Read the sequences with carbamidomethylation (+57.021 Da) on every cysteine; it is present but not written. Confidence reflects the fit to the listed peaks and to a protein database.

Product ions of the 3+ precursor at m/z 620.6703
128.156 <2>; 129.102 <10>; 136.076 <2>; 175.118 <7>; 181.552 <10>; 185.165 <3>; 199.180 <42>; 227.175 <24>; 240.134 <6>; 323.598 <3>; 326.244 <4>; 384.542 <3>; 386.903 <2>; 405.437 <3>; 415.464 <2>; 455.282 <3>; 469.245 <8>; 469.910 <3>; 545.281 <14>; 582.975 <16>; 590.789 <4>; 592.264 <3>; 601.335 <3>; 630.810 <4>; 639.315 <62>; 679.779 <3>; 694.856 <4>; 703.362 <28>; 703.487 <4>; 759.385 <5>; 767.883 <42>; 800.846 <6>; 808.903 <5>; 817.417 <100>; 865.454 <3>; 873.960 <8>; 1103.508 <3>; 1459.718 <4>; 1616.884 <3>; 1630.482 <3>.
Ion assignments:
| m/z | ion |
|---|---|
| 817.417 | y14²⁺ |
| 639.315 | y11²⁺ |
| 767.883 | y13²⁺ |
| 199.180 | a2 |
| 703.362 | y12²⁺ |
| 227.175 | b2 |
| 582.975 | y15³⁺ |
| 545.281 | y14³⁺ |
| 873.960 | y15²⁺ |
| 175.118 | y1 |
| 808.903 | y14-NH3²⁺ |
| 590.789 | y10²⁺ |
| 326.244 | b3 |
| 694.856 | y12-NH3²⁺ |
| 865.454 | y15-NH3²⁺ |
| 592.264 | y5 |
| 455.282 | b4 |
ID: IIVEKPFGRDLQSSDR
Confidence in the match: 99%
Competing matches: -
Modifications: none
Formula: C81H134N24O26
Calculated monoisotopic mass: 1858.9901 Da
Error: -0.6 ppm
Intensity explained: 80%
Cleavages seen: 8 of 15
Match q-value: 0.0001
From protein: Glucose-6-phosphate 1-dehydrogenase (G6PD, P11413)
Measured neutral mass: 1858.989 Da
Stretches of unproven order: F7-L11, Q12-D15

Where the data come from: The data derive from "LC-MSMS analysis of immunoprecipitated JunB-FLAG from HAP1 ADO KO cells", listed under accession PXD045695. Species: Homo sapiens. Sample details: strain: HAP1; material: cells; genotype: ADO knockout, transfected with JUNB-FLAG plasmid; health: chronic myelogenous leukemia derived cell line; treatment: non-targeting control siRNA; dose: 25 nM siRNA; medium: IMDM; extract: JUNB-FLAG immunoprecipitation (Flag-Trap), Arg-C digest. Acquisition details: instrument Orbitrap Eclipse, fragmentation HCD.